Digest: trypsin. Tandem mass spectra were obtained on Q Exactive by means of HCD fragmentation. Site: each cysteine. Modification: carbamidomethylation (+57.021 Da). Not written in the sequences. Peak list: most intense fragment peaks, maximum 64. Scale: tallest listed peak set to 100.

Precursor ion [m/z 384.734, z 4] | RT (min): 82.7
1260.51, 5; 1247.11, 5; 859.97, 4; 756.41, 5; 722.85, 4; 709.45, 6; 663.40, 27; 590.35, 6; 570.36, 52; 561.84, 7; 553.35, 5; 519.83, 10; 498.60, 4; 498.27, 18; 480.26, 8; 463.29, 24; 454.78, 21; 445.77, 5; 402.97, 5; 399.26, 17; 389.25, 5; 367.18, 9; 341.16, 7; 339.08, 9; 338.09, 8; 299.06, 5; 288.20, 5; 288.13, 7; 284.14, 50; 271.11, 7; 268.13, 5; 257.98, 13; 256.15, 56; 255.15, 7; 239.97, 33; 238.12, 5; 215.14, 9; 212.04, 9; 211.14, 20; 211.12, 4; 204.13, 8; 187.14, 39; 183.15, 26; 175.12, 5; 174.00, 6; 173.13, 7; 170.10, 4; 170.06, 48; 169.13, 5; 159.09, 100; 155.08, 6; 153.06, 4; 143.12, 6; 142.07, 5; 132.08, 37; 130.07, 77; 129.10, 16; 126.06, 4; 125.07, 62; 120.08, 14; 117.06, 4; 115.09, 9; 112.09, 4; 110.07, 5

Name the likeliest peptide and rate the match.
LPWTLQARPLRKG (0.99)

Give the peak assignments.
112.09: Imm-R-NH3, 159.09: Imm-W, 183.15: a2, 204.13: y2, 211.14: b2, 399.26: y7++, 454.78: y8-NH3++, 463.29: y8++, 480.26: b4-H2O, 498.27: b4, 519.83: y9++, 553.35: y5-NH3, 561.84: y10-NH3++, 570.36: y10++, 663.40: y11++, 709.45: y6-NH3

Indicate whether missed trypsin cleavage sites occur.
2, on the C-terminal side of R11 and K12.

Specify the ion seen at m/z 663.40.
The ion y11++ gives the peak at m/z 663.40; it corresponds to the last 11 residues (WTLQARPLRKG), charge 2+.